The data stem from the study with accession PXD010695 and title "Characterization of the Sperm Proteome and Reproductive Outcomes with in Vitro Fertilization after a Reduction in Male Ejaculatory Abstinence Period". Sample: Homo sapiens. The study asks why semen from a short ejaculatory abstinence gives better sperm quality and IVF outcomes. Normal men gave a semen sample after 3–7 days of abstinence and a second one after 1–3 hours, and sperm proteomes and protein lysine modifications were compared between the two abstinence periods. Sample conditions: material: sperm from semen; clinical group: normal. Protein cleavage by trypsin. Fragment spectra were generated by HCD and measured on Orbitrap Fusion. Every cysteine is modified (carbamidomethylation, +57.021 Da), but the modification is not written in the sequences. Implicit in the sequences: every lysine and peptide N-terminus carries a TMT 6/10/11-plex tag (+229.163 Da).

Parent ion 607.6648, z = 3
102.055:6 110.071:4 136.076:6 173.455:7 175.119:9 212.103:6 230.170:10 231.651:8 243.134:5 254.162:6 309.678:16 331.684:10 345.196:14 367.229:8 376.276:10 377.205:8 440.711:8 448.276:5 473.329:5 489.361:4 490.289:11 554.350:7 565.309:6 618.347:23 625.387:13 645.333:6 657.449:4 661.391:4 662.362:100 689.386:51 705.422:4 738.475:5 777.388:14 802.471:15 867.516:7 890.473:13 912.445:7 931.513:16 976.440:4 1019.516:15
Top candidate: M[Oxidation]IQALELDPNLYR
Probability: 0.99
Other contenders: n/a
PTMs: oxidation on M1
Elemental formula: C78[13C]4H134N19[15N]O24S
Calculated mass: 1819.9705 Da
Precursor error: +1.1 ppm
Matched intensity: 76%
Cleavages seen: 10 of 12
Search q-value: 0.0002
Protein: Myosin-14 (MYH14, Q7Z406)
Position in protein: 767-779
Neutral mass: 1819.973 Da
Order not fixed by the main ion series: N10-Y12
Peak identities:
102.055 immonium E
136.076 immonium Y
175.119 y1
212.103 internal PN
230.170 intact tag
243.134 internal LE
331.684 y5^2+
377.205 b1
490.289 b2
554.350 b3-CH4SO
565.309 y4
618.347 b3
625.387 b4-CH4SO
645.333 y5-NH3
661.391 a4
662.362 y5
689.386 b4
738.475 b5-CH4SO
777.388 y6
802.471 b5
867.516 b6-CH4SO
890.473 y7
931.513 b6
1019.516 y8